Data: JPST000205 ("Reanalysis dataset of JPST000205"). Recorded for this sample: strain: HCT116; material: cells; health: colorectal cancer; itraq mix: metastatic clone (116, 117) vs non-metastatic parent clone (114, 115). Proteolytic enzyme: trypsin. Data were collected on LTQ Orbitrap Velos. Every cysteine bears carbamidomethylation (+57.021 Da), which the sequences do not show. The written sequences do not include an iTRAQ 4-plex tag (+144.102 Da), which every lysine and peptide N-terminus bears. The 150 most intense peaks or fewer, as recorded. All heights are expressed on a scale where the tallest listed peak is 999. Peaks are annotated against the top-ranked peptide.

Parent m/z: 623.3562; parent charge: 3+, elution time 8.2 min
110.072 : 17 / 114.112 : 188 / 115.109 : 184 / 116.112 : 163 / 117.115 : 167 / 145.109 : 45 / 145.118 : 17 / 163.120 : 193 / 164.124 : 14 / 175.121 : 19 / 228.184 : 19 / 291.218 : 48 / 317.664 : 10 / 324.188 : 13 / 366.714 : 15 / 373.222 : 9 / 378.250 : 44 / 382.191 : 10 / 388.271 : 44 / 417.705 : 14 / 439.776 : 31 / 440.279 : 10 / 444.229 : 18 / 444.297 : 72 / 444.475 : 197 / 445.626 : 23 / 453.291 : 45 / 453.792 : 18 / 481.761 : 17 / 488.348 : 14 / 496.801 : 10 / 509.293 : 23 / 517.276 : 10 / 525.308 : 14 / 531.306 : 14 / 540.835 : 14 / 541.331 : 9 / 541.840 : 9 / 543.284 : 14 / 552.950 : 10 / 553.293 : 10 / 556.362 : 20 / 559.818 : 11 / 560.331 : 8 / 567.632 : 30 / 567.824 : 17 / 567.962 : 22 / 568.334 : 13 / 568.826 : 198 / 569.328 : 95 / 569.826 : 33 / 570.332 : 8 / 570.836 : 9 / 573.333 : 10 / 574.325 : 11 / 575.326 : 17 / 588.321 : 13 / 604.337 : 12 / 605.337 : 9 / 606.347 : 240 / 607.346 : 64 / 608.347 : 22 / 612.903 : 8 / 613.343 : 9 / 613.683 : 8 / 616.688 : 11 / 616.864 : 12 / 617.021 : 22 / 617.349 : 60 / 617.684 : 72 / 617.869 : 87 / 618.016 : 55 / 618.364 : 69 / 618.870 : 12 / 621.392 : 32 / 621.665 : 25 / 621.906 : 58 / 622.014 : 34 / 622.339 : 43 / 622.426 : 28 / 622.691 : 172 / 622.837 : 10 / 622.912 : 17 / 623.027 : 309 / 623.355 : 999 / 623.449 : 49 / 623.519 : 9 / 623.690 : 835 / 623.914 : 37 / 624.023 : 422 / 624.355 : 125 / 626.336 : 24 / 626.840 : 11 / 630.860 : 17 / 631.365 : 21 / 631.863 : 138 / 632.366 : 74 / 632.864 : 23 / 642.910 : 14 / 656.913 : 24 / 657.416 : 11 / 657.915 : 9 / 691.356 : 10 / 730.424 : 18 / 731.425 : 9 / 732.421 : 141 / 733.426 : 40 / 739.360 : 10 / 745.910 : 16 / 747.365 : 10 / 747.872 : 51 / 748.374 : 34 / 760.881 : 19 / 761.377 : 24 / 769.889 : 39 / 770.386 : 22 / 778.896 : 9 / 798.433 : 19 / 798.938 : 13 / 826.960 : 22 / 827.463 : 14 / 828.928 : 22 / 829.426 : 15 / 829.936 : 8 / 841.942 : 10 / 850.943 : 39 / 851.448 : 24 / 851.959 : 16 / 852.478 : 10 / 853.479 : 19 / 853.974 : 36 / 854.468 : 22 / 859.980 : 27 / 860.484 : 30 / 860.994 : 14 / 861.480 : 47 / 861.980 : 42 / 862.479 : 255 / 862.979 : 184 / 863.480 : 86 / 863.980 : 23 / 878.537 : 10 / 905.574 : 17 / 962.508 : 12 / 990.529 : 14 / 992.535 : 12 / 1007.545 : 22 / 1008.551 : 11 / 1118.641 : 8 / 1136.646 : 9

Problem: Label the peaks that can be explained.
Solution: y1 (291.22); y2 (378.25); y3 (509.29); y4 (606.35); y5 (878.54); y5++ (439.78); y6++ (496.80); y7++ (525.31); y8 (1136.65); y8++ (568.83); y9++ (626.34); y11++ (826.96); b2 (488.35); b4 (732.42); b4++ (366.71); b7 (990.53); b8++ (631.86); b10++ (745.91); y8-H2O (1118.64); y8-H2O++ (559.82); parent-H2O+++ (617.35); parent+++ (623.36); int KED (517.28); int SGNK (531.31); int GNKP (541.33); reporter (114.11); reporter (115.11); reporter (116.11); reporter (117.12); y5++ iso1 (440.28); y8++ iso1 (569.33); y8++ iso2 (569.83); y8++ iso3 (570.33); y4 iso1 (607.35); y4 iso2 (608.35); parent-H2O+++ iso1 (617.68); parent-H2O+++ iso2 (618.02); parent+++ iso1 (623.69); parent+++ iso2 (624.02); parent+++ iso3 (624.36); y9++ iso1 (626.84); b8++ iso1 (632.37); b8++ iso2 (632.86); b4 iso1 (733.43); y11++ iso1 (827.46)

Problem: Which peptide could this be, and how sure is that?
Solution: AKEDSGNKPMSK 99%

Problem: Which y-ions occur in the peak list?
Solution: y1, y2, y3, y4, y5, y6, y7, y8, y9 and y11.

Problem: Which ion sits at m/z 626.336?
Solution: The peak at m/z 626.336 is y9++: the last 9 residues (DSGNKPMSK), charge 2+.